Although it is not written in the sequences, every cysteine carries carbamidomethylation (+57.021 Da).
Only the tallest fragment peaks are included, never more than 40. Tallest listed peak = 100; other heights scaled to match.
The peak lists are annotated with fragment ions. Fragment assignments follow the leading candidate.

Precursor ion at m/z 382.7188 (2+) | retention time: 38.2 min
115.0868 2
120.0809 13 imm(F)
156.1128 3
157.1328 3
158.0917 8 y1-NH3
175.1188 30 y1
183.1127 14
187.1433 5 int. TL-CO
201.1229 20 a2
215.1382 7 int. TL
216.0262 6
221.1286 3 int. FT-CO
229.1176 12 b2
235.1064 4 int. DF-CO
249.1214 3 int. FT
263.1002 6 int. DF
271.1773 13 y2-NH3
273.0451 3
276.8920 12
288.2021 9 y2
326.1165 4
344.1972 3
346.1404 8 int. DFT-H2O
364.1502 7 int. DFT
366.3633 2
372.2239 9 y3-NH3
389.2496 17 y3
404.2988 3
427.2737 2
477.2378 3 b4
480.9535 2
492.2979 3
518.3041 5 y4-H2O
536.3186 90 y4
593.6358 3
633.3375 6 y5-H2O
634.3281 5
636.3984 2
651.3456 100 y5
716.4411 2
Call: IDFTLR [very strong, 99%]
Mods: none
Molecular formula: C35H57N9O10
Neutral mass: 763.423 Da

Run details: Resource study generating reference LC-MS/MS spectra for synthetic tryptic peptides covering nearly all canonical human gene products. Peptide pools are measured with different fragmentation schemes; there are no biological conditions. Fragmented by HCD. Material: synthetic peptides.